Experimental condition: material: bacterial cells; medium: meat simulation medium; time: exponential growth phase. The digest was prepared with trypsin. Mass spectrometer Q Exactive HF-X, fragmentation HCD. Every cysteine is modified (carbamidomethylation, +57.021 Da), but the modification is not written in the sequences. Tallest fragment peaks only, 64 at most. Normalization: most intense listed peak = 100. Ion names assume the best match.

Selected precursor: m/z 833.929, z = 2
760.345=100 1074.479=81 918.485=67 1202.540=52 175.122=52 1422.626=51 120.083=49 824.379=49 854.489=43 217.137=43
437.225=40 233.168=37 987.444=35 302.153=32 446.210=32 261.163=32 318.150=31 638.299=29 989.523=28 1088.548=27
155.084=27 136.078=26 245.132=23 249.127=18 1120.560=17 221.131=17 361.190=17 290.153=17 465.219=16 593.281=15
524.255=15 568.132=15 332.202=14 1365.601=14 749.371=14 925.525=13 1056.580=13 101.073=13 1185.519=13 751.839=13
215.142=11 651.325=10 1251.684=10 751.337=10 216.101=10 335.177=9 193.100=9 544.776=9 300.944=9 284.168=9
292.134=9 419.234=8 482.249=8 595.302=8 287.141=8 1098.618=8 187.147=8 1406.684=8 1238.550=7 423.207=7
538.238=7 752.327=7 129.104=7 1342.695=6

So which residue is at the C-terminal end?
R, arginine.

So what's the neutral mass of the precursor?
Applying (m/z − 1.00728) × 2 yields 1665.843 Da.

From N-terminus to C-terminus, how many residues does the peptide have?
15 amino acid residues.

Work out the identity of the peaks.
imm. Q 101.073, imm. F 120.083, y1 175.122, a2 233.168, b2 261.163, int. ASQ 287.141, b3 332.202, b4 419.234, y3 423.207, y4 538.238, y5 651.325, b7 749.371, y8-CH4SO 854.489, y8 918.485, y9-CH4SO 925.525, y9 989.523, y10 1120.560, y13-CH4SO 1342.695, y13 1406.684

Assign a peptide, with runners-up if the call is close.
1) FIASQMAPAVLDTM(+15.99)R (99%)

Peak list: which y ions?
y1, y3, y4, y5, y8, y9, y10 and y13.

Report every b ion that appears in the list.
b2, b3, b4 and b7.

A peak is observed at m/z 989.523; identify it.
The peak at m/z 989.523 belongs to y9, i.e. the last 9 residues (APAVLDTMR), charge 1+.

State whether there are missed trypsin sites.
No.